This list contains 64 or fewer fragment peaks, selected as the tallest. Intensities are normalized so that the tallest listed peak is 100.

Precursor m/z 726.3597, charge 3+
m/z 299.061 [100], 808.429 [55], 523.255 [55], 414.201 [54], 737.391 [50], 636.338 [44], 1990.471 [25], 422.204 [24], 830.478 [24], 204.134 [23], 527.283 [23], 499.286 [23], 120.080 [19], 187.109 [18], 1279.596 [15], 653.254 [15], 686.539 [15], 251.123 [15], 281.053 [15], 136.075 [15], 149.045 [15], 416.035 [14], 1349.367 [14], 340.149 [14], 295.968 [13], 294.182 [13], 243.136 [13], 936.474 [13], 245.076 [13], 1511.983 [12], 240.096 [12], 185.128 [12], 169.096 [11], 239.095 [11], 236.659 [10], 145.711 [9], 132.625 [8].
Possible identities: {"IANDIIEEVDEQATITSMGK": 0.99}
Bonds covered: 11 of 19 | Measured neutral mass: 2176.057 Da
Fragment ions: {"y2": 204.134, "y4": 422.204, "y5": 523.255, "y6": 636.338, "y7": 737.391, "y8": 808.429, "y9": 936.474, "y12": 1279.596, "b2": 185.128, "b4": 414.201, "b5": 527.283, "y2-NH3": 187.109, "a5": 499.286, "internal IE": 243.136, "internal DE": 245.076}

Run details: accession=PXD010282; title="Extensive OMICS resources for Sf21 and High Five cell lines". The study covers Spodoptera frugiperda and Trichoplusia ni. Sample details: strain: High Five; material: cells; extract: tryptic peptides, high pH reversed-phase prefractionated; method: MaxQuant Andromeda peak list, HCD FTMS. Protein digestion was performed with trypsin. Peaks come from MaxQuant's processed lists, in which most multiply charged fragments are given as 1+.